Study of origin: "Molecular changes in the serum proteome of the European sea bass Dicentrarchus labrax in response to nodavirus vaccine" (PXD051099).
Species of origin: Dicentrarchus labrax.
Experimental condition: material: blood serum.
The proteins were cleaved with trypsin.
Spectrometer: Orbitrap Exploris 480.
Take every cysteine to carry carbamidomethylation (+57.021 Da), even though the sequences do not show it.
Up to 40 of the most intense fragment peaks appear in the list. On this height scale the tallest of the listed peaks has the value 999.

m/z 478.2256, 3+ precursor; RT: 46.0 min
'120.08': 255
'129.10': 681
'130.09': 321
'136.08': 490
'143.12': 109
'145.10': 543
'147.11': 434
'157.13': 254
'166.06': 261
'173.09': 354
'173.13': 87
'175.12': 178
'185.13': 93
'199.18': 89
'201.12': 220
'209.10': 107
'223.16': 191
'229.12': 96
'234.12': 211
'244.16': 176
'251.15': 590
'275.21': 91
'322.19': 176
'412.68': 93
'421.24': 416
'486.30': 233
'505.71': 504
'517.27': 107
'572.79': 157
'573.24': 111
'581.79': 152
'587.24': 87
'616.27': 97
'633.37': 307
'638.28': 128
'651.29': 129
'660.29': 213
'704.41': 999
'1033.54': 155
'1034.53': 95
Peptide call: LANVATTDADYIK and a calcium ion in place of two protons (+37.947 Da), position not fixed by the fragments - toss-up, 40% / something else - toss-up, 60%
Precursor neutral mass: 1431.655 Da
Peak identities: 129.10 [y1-H2O]; 136.08 [Y immonium]; 147.11 [y1]; 130.09 [y1-NH3]; 157.13 [a2]; 660.29 [y12 2+]; 651.29 [y12-H2O 2+]; 616.27 [y11-NH3 2+]; 185.13 [b2]